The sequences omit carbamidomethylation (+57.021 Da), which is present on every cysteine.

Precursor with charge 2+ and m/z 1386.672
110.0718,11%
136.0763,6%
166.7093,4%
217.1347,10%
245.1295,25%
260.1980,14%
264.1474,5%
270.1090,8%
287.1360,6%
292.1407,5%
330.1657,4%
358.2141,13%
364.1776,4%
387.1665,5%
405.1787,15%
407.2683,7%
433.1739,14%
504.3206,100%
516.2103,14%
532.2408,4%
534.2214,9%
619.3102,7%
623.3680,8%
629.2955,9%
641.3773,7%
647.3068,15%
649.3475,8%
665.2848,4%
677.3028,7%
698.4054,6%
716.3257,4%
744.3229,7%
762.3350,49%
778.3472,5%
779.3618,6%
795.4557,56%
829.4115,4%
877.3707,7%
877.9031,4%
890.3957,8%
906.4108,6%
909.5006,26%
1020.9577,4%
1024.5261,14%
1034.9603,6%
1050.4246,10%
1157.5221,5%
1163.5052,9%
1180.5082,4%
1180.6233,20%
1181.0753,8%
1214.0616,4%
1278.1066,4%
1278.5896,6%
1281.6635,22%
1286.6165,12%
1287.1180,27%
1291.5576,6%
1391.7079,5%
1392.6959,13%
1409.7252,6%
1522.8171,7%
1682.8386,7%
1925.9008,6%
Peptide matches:
1. VTPN(deam)GYTLDQCIQTGVDNPGHPFIK | confident, 98%
Mods: deamidation on N4
Chemical formula: C122H186N32O40S
Theoretical neutral mass: 2771.3225 Da
Residues whose order the peaks leave open: V1-T2, P3-Q10, G15-V16, I24-K25
Ions assigned: 504.3206 is y4 | 795.4557 is y7 | 1287.1180 is y23²⁺ isotope | 909.5006 is y8 | 245.1295 is internal-PF | 1281.6635 is y12 | 1180.6233 is y11 | 647.3068 is internal-PN(deam)GYTL | 260.1980 is y2 | 1024.5261 is y9 | 433.1739 is internal-PN(deam)GY | 358.2141 is internal-PFI | 1392.6959 is y13-NH3 | 1286.6165 is y23²⁺ | 110.0718 is immonium H | 217.1347 is internal-PF-CO | 534.2214 is internal-PN(deam)GYT | 270.1090 is internal-PN(deam)G | 649.3475 is internal-PGHPFI | 407.2683 is y3 | 1682.8386 is y15 | 641.3773 is y5 | 1522.8171 is y14 | 1409.7252 is y13 | 136.0763 is immonium Y | 287.1360 is internal-QTG | 698.4054 is y6 | 1391.7079 is y13-H2O | 292.1407 is internal-PGH | 330.1657 is internal-TLD | 1278.1066 is y23-NH3²⁺ | 716.3257 is b7-H2O | 829.4115 is b8-H2O

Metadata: Taxonomy: Homo sapiens. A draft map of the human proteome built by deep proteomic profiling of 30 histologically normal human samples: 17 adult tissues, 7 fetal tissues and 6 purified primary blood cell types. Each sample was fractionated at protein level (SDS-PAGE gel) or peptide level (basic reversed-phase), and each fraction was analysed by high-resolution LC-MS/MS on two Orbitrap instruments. The sample: clinical group: histologically normal; time: adult; material: heart; extract: basic reversed-phase peptide fractionation; method: basic reversed-phase fractionation, LTQ Orbitrap Velos; fraction: 13. Proteolysis was carried out with trypsin. The technique used to fragment the peptides was HCD.